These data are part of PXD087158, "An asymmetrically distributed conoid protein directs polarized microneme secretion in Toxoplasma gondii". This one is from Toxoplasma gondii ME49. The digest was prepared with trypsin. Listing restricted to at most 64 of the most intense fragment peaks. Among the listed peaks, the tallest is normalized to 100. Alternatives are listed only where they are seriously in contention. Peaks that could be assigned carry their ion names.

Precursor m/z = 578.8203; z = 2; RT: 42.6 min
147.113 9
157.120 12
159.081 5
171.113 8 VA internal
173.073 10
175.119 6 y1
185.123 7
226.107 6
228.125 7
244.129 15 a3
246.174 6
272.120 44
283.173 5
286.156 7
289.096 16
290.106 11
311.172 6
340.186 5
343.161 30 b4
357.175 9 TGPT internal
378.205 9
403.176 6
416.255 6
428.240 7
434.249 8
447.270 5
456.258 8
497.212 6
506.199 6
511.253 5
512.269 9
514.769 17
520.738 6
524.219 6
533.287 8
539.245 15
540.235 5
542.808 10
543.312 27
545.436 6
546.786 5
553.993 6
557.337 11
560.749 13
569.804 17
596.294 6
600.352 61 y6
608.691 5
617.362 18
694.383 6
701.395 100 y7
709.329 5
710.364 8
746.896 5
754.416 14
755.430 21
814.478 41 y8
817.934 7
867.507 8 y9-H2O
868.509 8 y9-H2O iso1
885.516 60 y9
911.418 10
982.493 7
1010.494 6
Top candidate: DGVALTGPTLGR, 0.90
Modifications: none
Calculated monoisotopic mass: 1155.6248 Da
From protein: SART-1 family protein (TGME49_318140, A0A125YQG8)
Location: 340-351
Taxon: Toxoplasma gondii
Neutral mass: 1155.626 Da
Stretches of unproven order: D1-V3, G7-G11